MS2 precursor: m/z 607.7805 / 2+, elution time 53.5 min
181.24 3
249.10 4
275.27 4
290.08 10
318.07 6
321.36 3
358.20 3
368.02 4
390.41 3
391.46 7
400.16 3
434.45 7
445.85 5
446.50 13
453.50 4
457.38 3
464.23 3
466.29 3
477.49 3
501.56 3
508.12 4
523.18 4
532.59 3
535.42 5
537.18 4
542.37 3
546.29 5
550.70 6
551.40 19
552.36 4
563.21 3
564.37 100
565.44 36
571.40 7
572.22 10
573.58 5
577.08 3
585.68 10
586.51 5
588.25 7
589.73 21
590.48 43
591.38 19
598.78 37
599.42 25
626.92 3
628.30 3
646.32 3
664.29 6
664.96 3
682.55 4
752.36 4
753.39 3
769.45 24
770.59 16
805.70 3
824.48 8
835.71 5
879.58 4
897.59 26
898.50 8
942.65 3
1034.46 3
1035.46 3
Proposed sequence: MWQSMC[Carbamidomethyl]PLR[Label:13C(6)]
Chance of being right: 0.99
Other possibilities: none found
Molecular formula: C45[13C]6H81N15O13S3
Calculated monoisotopic mass: 1213.5502 Da
Error: -3.1 ppm
Explained intensity: 29%
Cleavages seen: 6 of 8
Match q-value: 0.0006
Observed mass: 1213.546 Da
Peak identities:
- 598.78: p-H2O²⁺
- 897.59: y(7)
- 769.45: y(6)
- 551.40: y(4)
- 446.50: b(3)
- 290.08: a(2)
- 824.48: b(6)
- 898.50: y(7) 13C
- 391.46: y(3)
- 664.29: b(5)
- 879.58: y(7)-H2O
- 552.36: y(4) 13C
- 682.55: y(5)
- 646.32: b(5)-H2O
- 1034.46: b(8)
- 181.24: y(1)

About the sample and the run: In terms of species, the sample is from Mus musculus. The sample: strain: TtT/GF; material: cultured cells; silac mix: vehicle (light) and TGFβ (heavy); fraction: fraction 21. The proteins were cleaved with trypsin. Instrument | LTQ Orbitrap. MS2 resolution: low (0.5 m/z tolerance).